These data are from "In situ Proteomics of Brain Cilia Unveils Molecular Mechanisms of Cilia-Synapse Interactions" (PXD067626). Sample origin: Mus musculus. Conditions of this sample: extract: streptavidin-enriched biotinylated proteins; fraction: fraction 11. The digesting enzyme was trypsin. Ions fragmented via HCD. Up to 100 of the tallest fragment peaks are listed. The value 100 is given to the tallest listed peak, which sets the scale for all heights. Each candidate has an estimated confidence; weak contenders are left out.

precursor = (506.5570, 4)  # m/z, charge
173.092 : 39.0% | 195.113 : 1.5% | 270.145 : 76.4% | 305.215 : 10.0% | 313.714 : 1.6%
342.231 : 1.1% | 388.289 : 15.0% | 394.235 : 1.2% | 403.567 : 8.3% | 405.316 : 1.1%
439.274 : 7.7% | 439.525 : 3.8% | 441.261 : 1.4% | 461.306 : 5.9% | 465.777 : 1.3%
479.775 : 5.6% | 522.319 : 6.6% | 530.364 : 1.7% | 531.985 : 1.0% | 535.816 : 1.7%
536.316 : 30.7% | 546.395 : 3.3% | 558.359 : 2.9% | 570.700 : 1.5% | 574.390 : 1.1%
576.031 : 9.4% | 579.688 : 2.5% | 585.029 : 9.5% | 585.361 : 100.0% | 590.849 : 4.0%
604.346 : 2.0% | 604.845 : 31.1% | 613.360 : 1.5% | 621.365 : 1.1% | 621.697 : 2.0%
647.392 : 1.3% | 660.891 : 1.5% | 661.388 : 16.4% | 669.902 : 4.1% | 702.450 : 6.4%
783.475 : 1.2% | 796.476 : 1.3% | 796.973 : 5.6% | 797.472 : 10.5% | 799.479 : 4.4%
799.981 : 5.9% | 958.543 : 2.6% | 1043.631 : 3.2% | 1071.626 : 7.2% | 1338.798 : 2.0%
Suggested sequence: [+304.2071]-ARPNSGAIHLK[+304.2071]PPG
How sure: 0.90
Modifications: a TMTpro tag on the N-terminus and a TMTpro tag on K11; Chemical formula: C78[13C]14H153N23[15N]4O23; Theoretical neutral mass: 2022.1984 Da; Precursor mass error: +0.3 ppm; Share of listed intensity explained: 74%; Bond coverage: 6 of 13; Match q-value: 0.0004; Species: Mus musculus; Specificity: one end was not made by the enzyme; Order taken from the database: A1-A7, P13-G14
Fragment matches:
- y2, 173.092
- internal-PP, 195.113
- y3, 270.145
- tag ion, 305.215
- b9+++, 403.567
- b10+++, 441.261
- b7++, 479.775
- internal-K[+304.2071]P, 530.364
- b8++, 536.316
- internal-LK[+304.2071], 546.395
- b11+++, 585.361
- b9++, 604.845
- b10++, 661.388
- y4, 702.450
- b7, 958.543
- a8, 1043.631
- b8, 1071.626